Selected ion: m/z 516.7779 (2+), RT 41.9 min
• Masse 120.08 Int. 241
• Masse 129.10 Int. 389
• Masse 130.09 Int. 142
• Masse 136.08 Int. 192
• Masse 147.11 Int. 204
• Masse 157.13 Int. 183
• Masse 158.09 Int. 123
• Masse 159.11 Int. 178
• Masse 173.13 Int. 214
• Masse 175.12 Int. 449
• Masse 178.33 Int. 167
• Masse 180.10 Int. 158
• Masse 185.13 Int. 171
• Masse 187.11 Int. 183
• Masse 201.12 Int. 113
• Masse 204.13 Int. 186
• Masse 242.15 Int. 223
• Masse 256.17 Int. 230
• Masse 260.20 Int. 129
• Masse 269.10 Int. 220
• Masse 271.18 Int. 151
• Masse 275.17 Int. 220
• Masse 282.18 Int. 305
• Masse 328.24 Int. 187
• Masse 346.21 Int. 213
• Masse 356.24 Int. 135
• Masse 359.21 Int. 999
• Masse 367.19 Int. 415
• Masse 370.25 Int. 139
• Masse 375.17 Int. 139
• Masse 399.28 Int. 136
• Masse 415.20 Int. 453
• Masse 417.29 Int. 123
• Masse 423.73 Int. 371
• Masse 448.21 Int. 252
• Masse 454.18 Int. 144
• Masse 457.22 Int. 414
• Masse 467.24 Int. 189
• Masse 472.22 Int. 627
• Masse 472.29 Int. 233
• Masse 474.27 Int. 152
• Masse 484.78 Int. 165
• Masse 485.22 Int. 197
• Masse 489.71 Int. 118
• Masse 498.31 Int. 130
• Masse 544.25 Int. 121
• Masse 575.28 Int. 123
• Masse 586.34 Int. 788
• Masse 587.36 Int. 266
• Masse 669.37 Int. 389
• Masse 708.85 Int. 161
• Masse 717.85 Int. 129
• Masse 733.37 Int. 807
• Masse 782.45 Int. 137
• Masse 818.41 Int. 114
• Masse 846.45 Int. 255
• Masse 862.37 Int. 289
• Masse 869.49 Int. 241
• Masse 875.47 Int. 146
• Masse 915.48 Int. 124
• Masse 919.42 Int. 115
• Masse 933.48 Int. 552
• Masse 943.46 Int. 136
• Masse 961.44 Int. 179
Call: VSLM[Oxidation]NLPSR
Confidence: 0.99
Could also be: none close
Intensity explained: 45% | Bond coverage: 7 of 8 | Residues the ladder does not order: P7-S8
What each peak is: 359.21 -> y3, 733.37 -> y6, 586.34 -> y5, 933.48 -> y8, 175.12 -> y1, 367.19 -> y6²⁺, 669.37 -> y6-CH4SO, 423.73 -> y7²⁺, 282.18 -> b3-H2O, 846.45 -> y7, 869.49 -> y8-CH4SO, 472.29 -> y4, 467.24 -> y8²⁺, 187.11 -> b2, 159.11 -> a2, 484.78 -> parent-CH4SO²⁺, 375.17 -> int LM[Oxidation]N, 782.45 -> y7-CH4SO, 915.48 -> y8-H2O, 158.09 -> y1-NH3, 544.25 -> b5-NH3

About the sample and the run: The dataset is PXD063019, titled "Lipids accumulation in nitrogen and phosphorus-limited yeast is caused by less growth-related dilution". Species in the dataset: Yarrowia lipolytica and Rhodotorula toruloides. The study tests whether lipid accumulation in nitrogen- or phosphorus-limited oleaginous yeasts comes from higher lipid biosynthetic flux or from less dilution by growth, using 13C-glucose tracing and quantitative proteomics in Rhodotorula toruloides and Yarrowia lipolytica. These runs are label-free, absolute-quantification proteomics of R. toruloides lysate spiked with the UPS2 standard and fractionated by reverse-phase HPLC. Experimental condition: strain: IFO0880; material: cells; method: label-free data-dependent acquisition, Orbitrap Fusion Lumos. The protease used was trypsin. The spectra were recorded with HCD fragmentation.